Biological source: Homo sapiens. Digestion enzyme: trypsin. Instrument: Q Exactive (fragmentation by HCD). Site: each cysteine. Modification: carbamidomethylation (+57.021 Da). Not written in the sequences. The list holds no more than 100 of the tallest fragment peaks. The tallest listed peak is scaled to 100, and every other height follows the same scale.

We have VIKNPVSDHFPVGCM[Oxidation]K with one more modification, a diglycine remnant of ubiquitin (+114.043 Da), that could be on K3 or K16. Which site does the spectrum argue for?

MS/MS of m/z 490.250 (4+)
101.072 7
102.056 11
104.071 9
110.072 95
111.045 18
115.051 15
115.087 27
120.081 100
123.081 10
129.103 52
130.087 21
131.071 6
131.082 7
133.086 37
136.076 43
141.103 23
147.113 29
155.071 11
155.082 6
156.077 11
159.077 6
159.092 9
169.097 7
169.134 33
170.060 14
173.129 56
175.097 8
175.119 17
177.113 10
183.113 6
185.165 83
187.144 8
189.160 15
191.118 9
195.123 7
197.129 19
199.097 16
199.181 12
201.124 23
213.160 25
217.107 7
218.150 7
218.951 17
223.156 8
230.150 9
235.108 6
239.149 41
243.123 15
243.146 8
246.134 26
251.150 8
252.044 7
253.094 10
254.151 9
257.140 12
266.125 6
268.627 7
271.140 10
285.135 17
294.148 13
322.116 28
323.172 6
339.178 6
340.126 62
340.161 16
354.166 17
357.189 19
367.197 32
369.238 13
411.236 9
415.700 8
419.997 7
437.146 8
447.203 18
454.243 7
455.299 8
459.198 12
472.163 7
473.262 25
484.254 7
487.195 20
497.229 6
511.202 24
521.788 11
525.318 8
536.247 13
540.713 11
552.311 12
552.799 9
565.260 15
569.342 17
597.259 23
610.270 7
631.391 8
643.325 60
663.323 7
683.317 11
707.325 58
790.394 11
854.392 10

The signal assigned to y1 at 147.113, y4 at 511.202 and y6 at 707.325 is compatible with K3 and not with K16. The modification is on K3: VIK[GG]NPVSDHFPVGCM[Oxidation]K.

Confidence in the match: 0.90
Ion assignments:
imm. F: 120.081
imm. H: 110.072
a2: 185.165
int(SDH): 340.126
y6-CH4SO: 643.325
y6: 707.325
y1-H2O: 129.103
y1: 147.113
int(SDH-H2O): 322.116
b2: 213.160
y4: 511.202
y10 2+: 597.259
y1-NH3: 130.087
int(SDHF): 487.195
y4-CH4SO: 447.203
y6 2+: 354.166
b4: 569.342
y10-CH4SO 2+: 565.260
int(PVSDH): 536.247
y2: 294.148
b4-NH3: 552.311
int(PVSDHF): 683.317
y7-CH4SO: 790.394
y7: 854.392
b9 2+: 552.799
int(PVG): 254.151
y2-CH4SO: 230.150
b3: 455.299
y5: 610.270
int(K[GG]NP): 454.243